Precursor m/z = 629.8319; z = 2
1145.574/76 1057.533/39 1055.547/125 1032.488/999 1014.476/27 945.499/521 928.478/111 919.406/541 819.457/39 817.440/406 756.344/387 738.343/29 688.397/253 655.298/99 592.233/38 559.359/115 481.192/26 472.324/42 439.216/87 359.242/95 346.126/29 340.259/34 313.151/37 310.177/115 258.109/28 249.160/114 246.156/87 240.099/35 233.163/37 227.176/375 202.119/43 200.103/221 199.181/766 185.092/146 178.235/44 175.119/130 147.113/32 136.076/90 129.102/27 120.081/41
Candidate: LILYTTDEYK (confidence 0.99)
Mods: none
Formula: C59H91N11O19
Theoretical neutral mass: 1257.6493 Da
Precursor mass error: -0.0 ppm
Cleavages seen: 8 of 9
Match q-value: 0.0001
From protein: Actin-interacting protein 1 (LOC113501771, A0A7E5WEF2)
Protein's organism: Trichoplusia ni
Neutral mass: 1257.649 Da
Residues the ladder does not order: T6-D7
Marked peaks: 129.102 y1-H2O; 136.076 imm Y; 147.113 y1; 199.181 a2; 227.176 b2; 310.177 y2; 340.259 b3; 346.126 TDE internal; 439.216 y3; 481.192 YTTD internal; 655.298 y5; 756.344 y6; 919.406 y7; 1014.476 y8-H2O; 1032.488 y8; 1145.574 y9

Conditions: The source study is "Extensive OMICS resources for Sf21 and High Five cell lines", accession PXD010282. Organisms in this study: Spodoptera frugiperda and Trichoplusia ni. Recorded for this sample: strain: High Five; material: cells; extract: tryptic peptides, high pH reversed-phase prefractionated; method: MaxQuant Andromeda peak list, HCD FTMS. For digestion, trypsin was used. Multiply charged fragments may be listed at their singly charged m/z, since the data were charge-deconvoluted.